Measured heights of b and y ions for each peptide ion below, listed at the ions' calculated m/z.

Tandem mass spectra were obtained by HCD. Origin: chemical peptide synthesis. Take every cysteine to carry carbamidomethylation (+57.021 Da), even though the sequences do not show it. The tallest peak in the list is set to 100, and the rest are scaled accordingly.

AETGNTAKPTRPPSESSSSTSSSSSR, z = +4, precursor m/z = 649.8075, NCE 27
mz:201.087 int:21 b(2)+
mz:262.127 int:1 y(5)++
mz:302.135 int:2 b(3)+
mz:305.643 int:3 y(6)++
mz:349.183 int:6 y(3)+
mz:356.167 int:2 y(7)++
mz:436.215 int:15 y(4)+
mz:523.247 int:23 y(5)+
mz:574.247 int:3 b(6)+
mz:608.617 int:1 y(18)+++
mz:610.279 int:25 y(6)+
mz:638.268 int:1 y(13)++
mz:651.315 int:3 y(19)+++
mz:711.327 int:9 y(7)+
mz:765.698 int:10 y(23)+++
mz:769.384 int:1 b(15)++
mz:798.359 int:4 y(8)+
mz:799.381 int:100 y(24)+++
mz:812.900 int:3 b(16)++
mz:842.395 int:11 y(25)+++
mz:856.416 int:6 b(17)++
mz:885.391 int:2 y(9)+
mz:899.932 int:10 b(18)++
mz:912.422 int:8 y(18)++
mz:943.448 int:10 b(19)++
mz:976.469 int:4 y(19)++
mz:993.972 int:5 b(20)++
mz:1037.488 int:2 b(21)++

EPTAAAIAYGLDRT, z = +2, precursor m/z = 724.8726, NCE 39
mz:227.103 int:8 b(2)+
mz:276.167 int:87 y(2)+
mz:328.150 int:7 b(3)+
mz:391.194 int:10 y(3)+
mz:399.187 int:7 b(4)+
mz:470.225 int:8 b(5)+
mz:504.278 int:7 y(4)+
mz:541.262 int:8 b(6)+
mz:561.299 int:42 y(5)+
mz:724.362 int:53 y(6)+
mz:795.400 int:100 y(7)+
mz:908.484 int:68 y(8)+
mz:979.521 int:80 y(9)+
mz:1050.558 int:55 y(10)+
mz:1121.595 int:28 y(11)+
mz:1222.643 int:20 y(12)+

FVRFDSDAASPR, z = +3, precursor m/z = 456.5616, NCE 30
mz:175.119 int:12 y(1)+
mz:180.106 int:4 y(3)++
mz:202.126 int:3 b(3)++
mz:247.144 int:5 b(2)+
mz:272.172 int:23 y(2)+
mz:333.174 int:8 b(5)++
mz:359.204 int:71 y(3)+
mz:403.245 int:8 b(3)+
mz:430.241 int:100 y(4)+
mz:434.203 int:18 b(7)++
mz:501.278 int:49 y(5)+
mz:561.270 int:22 y(10)++
mz:610.805 int:11 y(11)++
mz:616.305 int:12 y(6)+
mz:665.341 int:26 b(5)+
mz:703.337 int:5 y(7)+
mz:752.373 int:12 b(6)+
mz:867.400 int:60 b(7)+
mz:938.437 int:16 b(8)+

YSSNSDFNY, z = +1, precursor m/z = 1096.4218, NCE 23
mz:251.103 int:5 b(2)+
mz:296.124 int:10 y(2)+
mz:338.135 int:2 b(3)+
mz:443.193 int:9 y(3)+
mz:452.178 int:15 b(4)+
mz:539.210 int:26 b(5)+
mz:558.219 int:6 y(4)+
mz:645.251 int:20 y(5)+
mz:654.237 int:96 b(6)+
mz:759.294 int:18 y(6)+
mz:801.305 int:93 b(7)+
mz:846.326 int:45 y(7)+
mz:915.348 int:100 b(8)+
mz:933.358 int:15 y(8)+

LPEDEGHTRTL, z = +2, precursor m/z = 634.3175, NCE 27
mz:211.144 int:5 b(2)+
mz:455.214 int:4 b(4)+
mz:490.298 int:5 y(4)+
mz:518.246 int:7 b(9)++
mz:529.249 int:7 y(9)++
mz:568.770 int:12 b(10)++
mz:577.775 int:100 y(10)++
mz:684.379 int:6 y(6)+
mz:778.337 int:3 b(7)+
mz:813.421 int:11 y(7)+
mz:928.448 int:9 y(8)+
mz:1057.491 int:11 y(9)+
mz:1154.544 int:4 y(10)+

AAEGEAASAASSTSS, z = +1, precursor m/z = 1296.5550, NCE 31
mz:272.124 int:35 b(3)+
mz:329.146 int:42 b(4)+
mz:458.188 int:74 b(5)+
mz:529.225 int:100 b(6)+
mz:600.262 int:100 b(7)+
mz:687.294 int:99 b(8)+
mz:758.332 int:86 b(9)+
mz:829.369 int:69 b(10)+

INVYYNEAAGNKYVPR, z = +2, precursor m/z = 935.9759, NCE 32
mz:175.119 int:7 y(1)+
mz:228.134 int:100 b(2)+
mz:272.172 int:42 y(2)+
mz:327.203 int:59 b(3)+
mz:371.240 int:15 y(3)+
mz:488.272 int:2 y(9)++
mz:490.266 int:8 b(4)+
mz:534.303 int:14 y(4)+
mz:552.793 int:1 y(10)++
mz:609.815 int:6 y(11)++
mz:653.329 int:3 b(5)+
mz:662.398 int:7 y(5)+
mz:691.347 int:11 y(12)++
mz:772.878 int:15 y(13)++
mz:776.441 int:5 y(6)+
mz:822.412 int:8 y(14)++
mz:833.463 int:27 y(7)+
mz:879.434 int:5 y(15)++
mz:896.415 int:4 b(7)+
mz:904.500 int:30 y(8)+
mz:975.537 int:34 y(9)+
mz:1038.489 int:1 b(9)+
mz:1104.580 int:20 y(10)+
mz:1218.623 int:43 y(11)+
mz:1381.686 int:39 y(12)+
mz:1500.712 int:2 b(13)+
mz:1544.749 int:15 y(13)+
mz:1599.780 int:1 b(14)+
mz:1643.818 int:2 y(14)+

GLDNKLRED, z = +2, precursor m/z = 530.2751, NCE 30
mz:134.045 int:13 y(1)+
mz:171.113 int:45 b(2)+
mz:263.087 int:3 y(2)+
mz:286.140 int:24 b(3)+
mz:330.687 int:6 y(5)++
mz:387.709 int:92 y(6)++
mz:399.235 int:29 b(7)++
mz:400.183 int:7 b(4)+
mz:419.188 int:42 y(3)+
mz:445.222 int:100 y(7)++
mz:463.756 int:40 b(8)++
mz:501.764 int:28 y(8)++
mz:528.278 int:5 b(5)+
mz:532.273 int:93 y(4)+
mz:641.362 int:10 b(6)+
mz:660.367 int:31 y(5)+
mz:774.410 int:39 y(6)+
mz:797.463 int:7 b(7)+
mz:889.437 int:80 y(7)+

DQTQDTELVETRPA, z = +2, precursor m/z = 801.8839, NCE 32
mz:187.108 int:30 y(2)+
mz:244.093 int:89 b(2)+
mz:343.209 int:20 y(3)+
mz:345.140 int:43 b(3)+
mz:444.257 int:57 y(4)+
mz:473.199 int:6 b(4)+
mz:573.299 int:100 y(5)+
mz:672.367 int:72 y(6)+
mz:785.452 int:66 y(7)+
mz:914.494 int:42 y(8)+
mz:931.400 int:5 b(8)+
mz:1015.542 int:66 y(9)+
mz:1130.569 int:97 y(10)+
mz:1258.627 int:36 y(11)+
mz:1359.675 int:47 y(12)+

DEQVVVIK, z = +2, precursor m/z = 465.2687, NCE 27
mz:147.113 int:34 y(1)+
mz:229.670 int:1 y(4)++
mz:245.077 int:61 b(2)+
mz:260.197 int:38 y(2)+
mz:343.234 int:6 y(6)++
mz:359.265 int:42 y(3)+
mz:373.135 int:30 b(3)+
mz:458.334 int:49 y(4)+
mz:472.204 int:17 b(4)+
mz:557.402 int:73 y(5)+
mz:571.272 int:11 b(5)+
mz:670.341 int:6 b(6)+
mz:685.461 int:100 y(6)+
mz:814.503 int:1 y(7)+

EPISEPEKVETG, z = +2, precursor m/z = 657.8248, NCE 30
mz:177.087 int:41 y(2)+
mz:227.103 int:18 b(2)+
mz:306.130 int:4 y(3)+
mz:340.187 int:3 b(3)+
mz:380.198 int:13 y(7)++
mz:427.219 int:6 b(4)+
mz:533.293 int:11 y(5)+
mz:556.261 int:5 b(5)+
mz:593.304 int:6 y(11)++
mz:662.336 int:3 y(6)+
mz:759.388 int:100 y(7)+
mz:888.431 int:10 y(8)+
mz:975.463 int:26 y(9)+
mz:1088.547 int:8 y(10)+
mz:1138.563 int:4 b(10)+

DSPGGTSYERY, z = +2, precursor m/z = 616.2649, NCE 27
mz:203.066 int:2 b(2)+
mz:338.182 int:1 y(2)+
mz:467.225 int:1 y(3)+
mz:515.235 int:100 y(9)++
mz:558.751 int:2 y(10)++
mz:630.288 int:2 y(4)+
mz:717.320 int:5 y(5)+
mz:818.368 int:3 y(6)+
mz:875.389 int:5 y(7)+
mz:932.411 int:9 y(8)+
mz:1029.464 int:5 y(9)+